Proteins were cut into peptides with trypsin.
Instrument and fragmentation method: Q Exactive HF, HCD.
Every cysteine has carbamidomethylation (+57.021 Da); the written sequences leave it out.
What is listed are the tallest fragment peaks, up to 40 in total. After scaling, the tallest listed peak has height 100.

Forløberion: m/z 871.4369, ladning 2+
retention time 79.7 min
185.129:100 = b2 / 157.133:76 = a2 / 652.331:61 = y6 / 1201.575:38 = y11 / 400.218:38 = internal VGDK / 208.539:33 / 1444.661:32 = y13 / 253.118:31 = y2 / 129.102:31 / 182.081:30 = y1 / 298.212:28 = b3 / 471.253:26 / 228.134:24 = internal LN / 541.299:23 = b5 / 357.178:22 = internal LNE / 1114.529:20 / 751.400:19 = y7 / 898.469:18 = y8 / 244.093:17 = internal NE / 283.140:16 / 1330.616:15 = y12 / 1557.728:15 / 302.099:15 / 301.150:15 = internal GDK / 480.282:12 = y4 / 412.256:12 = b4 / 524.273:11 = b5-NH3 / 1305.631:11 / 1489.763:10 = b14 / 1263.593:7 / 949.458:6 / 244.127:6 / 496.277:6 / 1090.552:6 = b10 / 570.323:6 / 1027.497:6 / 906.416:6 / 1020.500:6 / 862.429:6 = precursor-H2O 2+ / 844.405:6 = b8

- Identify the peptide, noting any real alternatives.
  AILNESSEFVGDKVAY
Probability correct: 99%

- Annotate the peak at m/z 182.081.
  At m/z 182.081 the ion is y1, which denotes the last residue (Y), charge 1+.

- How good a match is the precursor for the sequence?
  Calculated m/z 871.4358 implies an error of +1.3 ppm.

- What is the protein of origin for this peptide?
  Triosephosphate isomerase, cytosolic (CTIMC, P48491), residues 101 to 116.

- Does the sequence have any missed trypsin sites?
  1 (after K13).